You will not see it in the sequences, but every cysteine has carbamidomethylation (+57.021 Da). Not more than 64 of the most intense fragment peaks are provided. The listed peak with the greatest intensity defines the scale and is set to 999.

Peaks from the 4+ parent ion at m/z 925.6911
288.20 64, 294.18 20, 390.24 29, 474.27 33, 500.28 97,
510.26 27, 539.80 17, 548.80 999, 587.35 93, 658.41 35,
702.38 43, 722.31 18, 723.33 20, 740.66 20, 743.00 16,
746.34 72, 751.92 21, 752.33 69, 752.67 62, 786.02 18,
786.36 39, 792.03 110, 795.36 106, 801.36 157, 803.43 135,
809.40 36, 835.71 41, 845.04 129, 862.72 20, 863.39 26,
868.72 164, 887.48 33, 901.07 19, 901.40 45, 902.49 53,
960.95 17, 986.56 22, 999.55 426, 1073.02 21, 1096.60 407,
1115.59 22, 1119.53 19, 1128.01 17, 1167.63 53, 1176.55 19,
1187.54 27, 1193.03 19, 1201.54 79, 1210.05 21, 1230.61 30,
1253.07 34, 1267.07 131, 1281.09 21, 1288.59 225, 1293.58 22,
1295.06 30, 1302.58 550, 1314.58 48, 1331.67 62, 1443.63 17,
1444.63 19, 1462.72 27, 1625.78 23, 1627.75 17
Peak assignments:
ion	m/z
y2+ +LR	288.20
y4+ +GE	474.27
y5+ +L	587.35
y5++	294.18
y6+ +D	702.38
y7+ +T	803.43
y8+ +V	902.49
y9+ +P	999.55
y9++	500.28
y10+ +P	1096.60
y10++	548.80
y11+ +A	1167.63
y31+++	1176.55
b12+	1314.58
b13+ +E	1443.63
b13++	722.31
b15+ +LA	1627.75
b17++ +HR	960.95
b19+++ +CS	723.33
b20++ +S	1128.01
b21++ +F	1201.54
b21+++	801.36
b22++ +M	1267.07
b22+++	845.04
b23++ +A	1302.58
b23+++	868.72
b24+++ +P	901.07
y10-H2O++	539.80
b21-NH3++	1193.03
b23-H2O++	1293.58
internal PPVTD	510.26
b24+++ M+1	901.40
b13+ M+1	1444.63
Putative peptide: ATSLGRPEEEEDELAHRCSSFMAPPVTDLGELR
Estimated probability: 0.99
Modified residues: only the fixed ones
Chemical formula: C155H247N45O56S2
Mass error: +1.3 ppm
Backbone bonds with an ion: 17 of 32
Protein match: Oxygen-dependent coproporphyrinogen-III oxidase, mitochondrial (CPOX, P36551)
Organism: Homo sapiens

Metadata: Organisms in this study: Homo sapiens and Mus musculus. The peptides result from digestion with trypsin. Mass spectrometer: Q Exactive.